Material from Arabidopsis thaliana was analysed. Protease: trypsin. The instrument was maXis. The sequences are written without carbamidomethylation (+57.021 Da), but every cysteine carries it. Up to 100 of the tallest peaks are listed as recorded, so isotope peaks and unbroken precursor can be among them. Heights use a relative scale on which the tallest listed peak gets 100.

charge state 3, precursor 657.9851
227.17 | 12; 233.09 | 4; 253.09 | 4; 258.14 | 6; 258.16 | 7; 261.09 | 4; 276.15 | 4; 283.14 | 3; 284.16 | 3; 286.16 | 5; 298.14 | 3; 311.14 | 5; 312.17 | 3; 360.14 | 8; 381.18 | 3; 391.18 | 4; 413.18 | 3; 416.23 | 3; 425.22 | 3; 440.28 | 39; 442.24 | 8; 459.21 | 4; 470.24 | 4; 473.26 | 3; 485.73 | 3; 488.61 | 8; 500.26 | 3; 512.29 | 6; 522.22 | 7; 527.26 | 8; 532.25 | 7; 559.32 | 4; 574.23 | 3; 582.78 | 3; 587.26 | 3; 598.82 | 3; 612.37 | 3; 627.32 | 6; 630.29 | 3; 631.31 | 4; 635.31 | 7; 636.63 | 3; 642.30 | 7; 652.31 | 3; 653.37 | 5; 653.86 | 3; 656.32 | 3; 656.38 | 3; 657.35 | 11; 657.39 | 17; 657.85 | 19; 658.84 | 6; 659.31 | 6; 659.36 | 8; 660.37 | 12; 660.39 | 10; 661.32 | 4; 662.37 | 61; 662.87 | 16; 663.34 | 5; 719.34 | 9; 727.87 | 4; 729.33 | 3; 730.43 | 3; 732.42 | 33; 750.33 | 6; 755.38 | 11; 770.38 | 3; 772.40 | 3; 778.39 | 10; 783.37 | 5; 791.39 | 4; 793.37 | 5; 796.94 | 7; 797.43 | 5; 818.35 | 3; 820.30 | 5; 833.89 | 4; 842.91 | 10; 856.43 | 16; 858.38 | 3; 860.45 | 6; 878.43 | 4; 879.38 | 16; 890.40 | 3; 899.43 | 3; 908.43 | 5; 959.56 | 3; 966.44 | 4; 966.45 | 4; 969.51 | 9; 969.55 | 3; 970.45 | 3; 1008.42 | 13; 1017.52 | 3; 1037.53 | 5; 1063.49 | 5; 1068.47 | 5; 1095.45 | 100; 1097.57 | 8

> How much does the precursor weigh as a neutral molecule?
1970.933 Da, which is the difference m/z − 1.00728 multiplied by 3.

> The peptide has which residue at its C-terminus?
R (arginine).

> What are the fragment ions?
312.17 is y2 +HR, 512.29 is y4 +SL, 627.32 is y5 +D, 755.38 is y6 +Q, 856.43 is y7 +T, 969.51 is y8 +L, 1097.57 is y9 +Q, 598.82 is y10^2 +V, 663.34 is y11^2 +E, 727.87 is y12^2 +E, 778.39 is y13^2 +T, 842.91 is y14^2 +E, 908.43 is y15^2 +M, 719.34 is y12-17^2, 833.89 is y14-18^2, 652.31 is parent-17^3

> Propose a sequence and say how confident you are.
GVMETEEVQLTQDSLHR
Confidence: firm

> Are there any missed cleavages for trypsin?
No.